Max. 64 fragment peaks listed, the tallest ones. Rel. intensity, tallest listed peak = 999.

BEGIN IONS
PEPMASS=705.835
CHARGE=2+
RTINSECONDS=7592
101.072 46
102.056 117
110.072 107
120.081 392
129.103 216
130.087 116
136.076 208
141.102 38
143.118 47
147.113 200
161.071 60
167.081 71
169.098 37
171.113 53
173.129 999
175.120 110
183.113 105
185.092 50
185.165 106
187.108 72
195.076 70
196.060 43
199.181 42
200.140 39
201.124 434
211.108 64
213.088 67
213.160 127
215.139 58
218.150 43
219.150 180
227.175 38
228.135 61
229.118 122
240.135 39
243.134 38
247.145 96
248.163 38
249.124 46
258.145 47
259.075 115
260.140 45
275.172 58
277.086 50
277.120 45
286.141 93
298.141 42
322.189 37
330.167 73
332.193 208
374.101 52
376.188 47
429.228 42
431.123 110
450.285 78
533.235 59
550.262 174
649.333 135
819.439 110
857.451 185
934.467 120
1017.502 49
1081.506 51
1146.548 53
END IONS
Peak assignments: 147.113 y1; 218.150 y2; 275.172 y3; 332.193 y4; 550.262 y5; 649.333 y6; 819.439 y8; 934.467 y9; 1081.506 y10; 201.124 b2; 330.167 b3; 129.103 y1-H2O; 130.087 y1-NH3; 200.140 y2-H2O; 258.145 y3-NH3; 533.235 y5-NH3; 1017.502 y10-CH4SO; 1146.548 y11-CH4SO; 183.113 b2-H2O; 173.129 a2; 143.118 int(GL-CO); 171.113 int(GL); 185.165 int(LV-CO); 213.160 int(LV); 215.139 int(IE-CO); 243.134 int(IE); 259.075 int(EM[Oxidation]-H2O); 277.086 int(EM[Oxidation]); 286.141 int(DGL); 102.056 imm E
Best match: SIEM[Oxidation]DGLVW[Dioxidation]GGAK, probable
Modifications: oxidation on M4 and dioxidation on W9; Calculated mass: 1409.6497 Da; Cleavages seen: 10 of 12; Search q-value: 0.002; Neutral mass: 1409.655 Da

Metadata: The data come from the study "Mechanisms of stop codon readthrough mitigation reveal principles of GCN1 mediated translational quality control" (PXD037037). Species in the dataset: Caenorhabditis elegans and Homo sapiens. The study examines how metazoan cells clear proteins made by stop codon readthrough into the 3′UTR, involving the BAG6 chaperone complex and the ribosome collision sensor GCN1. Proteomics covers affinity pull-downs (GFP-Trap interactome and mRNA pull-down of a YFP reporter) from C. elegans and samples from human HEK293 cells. Protease for the digest: trypsin. Measured on Q Exactive HF (HCD).